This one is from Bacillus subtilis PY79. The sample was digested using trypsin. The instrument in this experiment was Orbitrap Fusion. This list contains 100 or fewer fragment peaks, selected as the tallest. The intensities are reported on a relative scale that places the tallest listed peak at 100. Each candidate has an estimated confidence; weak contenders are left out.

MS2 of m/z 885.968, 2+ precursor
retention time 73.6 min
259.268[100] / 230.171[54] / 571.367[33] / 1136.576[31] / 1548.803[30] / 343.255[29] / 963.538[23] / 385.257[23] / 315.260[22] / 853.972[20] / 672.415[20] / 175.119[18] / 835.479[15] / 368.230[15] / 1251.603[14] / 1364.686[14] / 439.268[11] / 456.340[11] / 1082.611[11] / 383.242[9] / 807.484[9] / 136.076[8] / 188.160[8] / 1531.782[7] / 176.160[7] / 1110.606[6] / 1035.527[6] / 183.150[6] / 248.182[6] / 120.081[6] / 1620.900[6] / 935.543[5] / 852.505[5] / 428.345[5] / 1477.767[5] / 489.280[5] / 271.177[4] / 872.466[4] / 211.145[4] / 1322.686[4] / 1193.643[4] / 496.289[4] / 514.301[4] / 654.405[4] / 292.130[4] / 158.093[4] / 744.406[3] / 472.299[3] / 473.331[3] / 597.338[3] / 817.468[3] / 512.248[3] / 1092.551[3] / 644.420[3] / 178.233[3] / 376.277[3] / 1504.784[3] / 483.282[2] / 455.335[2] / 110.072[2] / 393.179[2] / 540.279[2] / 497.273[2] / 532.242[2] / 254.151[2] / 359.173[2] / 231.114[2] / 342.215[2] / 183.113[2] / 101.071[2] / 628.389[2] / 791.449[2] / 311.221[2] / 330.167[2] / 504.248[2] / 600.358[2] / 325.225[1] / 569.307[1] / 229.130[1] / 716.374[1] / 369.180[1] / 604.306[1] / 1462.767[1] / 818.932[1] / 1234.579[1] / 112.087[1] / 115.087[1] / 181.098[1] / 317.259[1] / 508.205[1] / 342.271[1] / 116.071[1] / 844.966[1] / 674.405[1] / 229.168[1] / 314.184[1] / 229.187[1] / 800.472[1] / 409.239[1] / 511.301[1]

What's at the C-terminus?
Arginine, written R.

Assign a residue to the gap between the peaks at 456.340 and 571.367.
A residue mass of 115.027, that of aspartate (D), matches the observed gap of 115.027.

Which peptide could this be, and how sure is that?
(tmt)-LIDTYQFM(ox)EPLR (confident, 99%)

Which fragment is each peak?
175.119 (y1), 385.257 (y3), 514.301 (y4), 343.255 (b1), 456.340 (b2), 571.367 (b3), 672.415 (b4), 835.479 (b5), 963.538 (b6), 1110.606 (b7), 158.093 (y1-NH3), 271.177 (y2-NH3), 368.230 (y3-NH3), 496.289 (y4-H2O), 497.273 (y4-NH3), 597.338 (y5-CH4SO), 744.406 (y6-CH4SO), 872.466 (y7-CH4SO), 1035.527 (y8-CH4SO), 1136.576 (y9-CH4SO), 1251.603 (y10-CH4SO), 1364.686 (y11-CH4SO), 654.405 (b4-H2O), 817.468 (b5-H2O), 1193.643 (b8-CH4SO), 1322.686 (b9-CH4SO), 315.260 (a1), 428.345 (a2), 644.420 (a4), 807.484 (a5), 935.543 (a6), 1082.611 (a7), 853.972 (p-CH4SO++), 330.167 (internal IDT), 393.179 (internal TYQ), 508.205 (internal DTYQ), 101.071 (immonium Q), 112.087 (immonium R-NH3), 120.081 (immonium F), 136.076 (immonium Y), 230.171 (whole tag)